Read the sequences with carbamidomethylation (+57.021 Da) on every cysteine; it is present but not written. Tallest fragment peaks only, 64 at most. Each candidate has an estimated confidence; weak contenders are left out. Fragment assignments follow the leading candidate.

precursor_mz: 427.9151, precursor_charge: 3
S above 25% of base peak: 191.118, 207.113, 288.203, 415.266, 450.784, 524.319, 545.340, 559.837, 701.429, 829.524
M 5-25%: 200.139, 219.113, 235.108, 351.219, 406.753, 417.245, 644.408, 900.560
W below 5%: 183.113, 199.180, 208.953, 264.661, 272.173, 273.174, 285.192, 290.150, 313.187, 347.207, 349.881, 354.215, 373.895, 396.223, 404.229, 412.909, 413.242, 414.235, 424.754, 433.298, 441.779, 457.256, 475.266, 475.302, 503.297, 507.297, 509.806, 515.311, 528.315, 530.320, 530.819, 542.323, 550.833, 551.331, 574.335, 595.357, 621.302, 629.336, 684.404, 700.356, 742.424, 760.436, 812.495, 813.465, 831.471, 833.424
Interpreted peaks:
mz,ion
288.203,y2 +LR
417.245,y3 +E
545.340,y4 +K
273.174,y4++
644.408,y5 +V
701.429,y6 +G
351.219,y6++
829.524,y7 +K
415.266,y7++
900.560,y8 +A
450.784,y8++
524.319,y9++ +F
349.881,y9+++
559.837,y10++ +A
235.108,b2 +YA
528.315,y4-NH3
264.661,y4-NH3++
684.404,y6-NH3
812.495,y7-NH3
406.753,y7-NH3++
441.779,y8-H2O++
515.311,y9-H2O++
550.833,y10-H2O++
621.302,b6-NH3
207.113,a2
191.118,int AF-CO
200.139,int AK
219.113,int AF
285.192,int KGV
290.150,int AFA
347.207,int FAK
404.229,int FAKG
414.235,int GVKE
551.331,y10-H2O++ iso1
Best hit: YAFAKGVKELR
Match probability: 99%
Modifications: none | Molecular formula: C60H96N16O15 | Bond coverage: 9 of 10 | Organism: Chaetomium thermophilum | Order not fixed by the main ion series: L10-R11

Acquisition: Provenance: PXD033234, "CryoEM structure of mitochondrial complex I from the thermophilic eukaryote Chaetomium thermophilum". Derived from Thermochaetoides thermophila. The sample: material: purified mitochondrial complex I. Digestion protease: trypsin. Spectra were acquired by HCD fragmentation; the instrument was Orbitrap Fusion Lumos.